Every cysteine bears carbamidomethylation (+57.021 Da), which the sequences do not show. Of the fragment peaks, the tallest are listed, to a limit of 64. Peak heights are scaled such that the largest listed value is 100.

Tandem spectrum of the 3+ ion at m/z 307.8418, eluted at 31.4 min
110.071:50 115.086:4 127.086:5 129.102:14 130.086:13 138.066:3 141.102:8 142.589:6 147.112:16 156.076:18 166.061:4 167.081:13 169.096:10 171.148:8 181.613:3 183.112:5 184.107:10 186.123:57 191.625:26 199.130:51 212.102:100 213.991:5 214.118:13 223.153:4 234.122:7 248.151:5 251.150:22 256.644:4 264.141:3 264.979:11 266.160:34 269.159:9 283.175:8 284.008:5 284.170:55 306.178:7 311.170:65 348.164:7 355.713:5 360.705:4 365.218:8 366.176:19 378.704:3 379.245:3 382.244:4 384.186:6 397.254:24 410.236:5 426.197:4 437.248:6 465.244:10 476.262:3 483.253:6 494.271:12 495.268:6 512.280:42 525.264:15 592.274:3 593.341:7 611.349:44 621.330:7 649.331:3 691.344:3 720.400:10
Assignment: PNVVDLHK
ID confidence: confident, 99%
Mass error: -4.8 ppm
Bonds covered: 6 of 7
Source protein: DNA replication complex GINS protein PSF3 (GINS3, Q9BRX5)
Residues: 104-111
Protein's organism: Homo sapiens
Residues the ladder does not order: P1-N2
Peak annotations: [(212.102, "b2"), (311.170, "b3"), (186.123, "internal NV-CO"), (284.170, "y2"), (199.130, "y3²⁺"), (110.071, "Imm-H"), (611.349, "y5"), (512.280, "y4"), (266.160, "y2-H2O"), (397.254, "y3"), (251.150, "internal LH"), (366.176, "internal DLH"), (147.112, "y1"), (525.264, "b5"), (129.102, "y1-H2O"), (130.086, "y1-NH3"), (214.118, "internal NV"), (494.271, "y4-H2O"), (184.107, "a2"), (465.244, "internal VDLH"), (283.175, "a3"), (306.178, "y5²⁺"), (593.341, "y5-H2O"), (142.589, "y2²⁺"), (410.236, "b4"), (355.713, "y6²⁺"), (256.644, "y4²⁺"), (223.153, "internal LH-CO"), (382.244, "a4"), (379.245, "y3-H2O")]

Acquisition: Origin (species): Homo sapiens. Peptides were fragmented with HCD.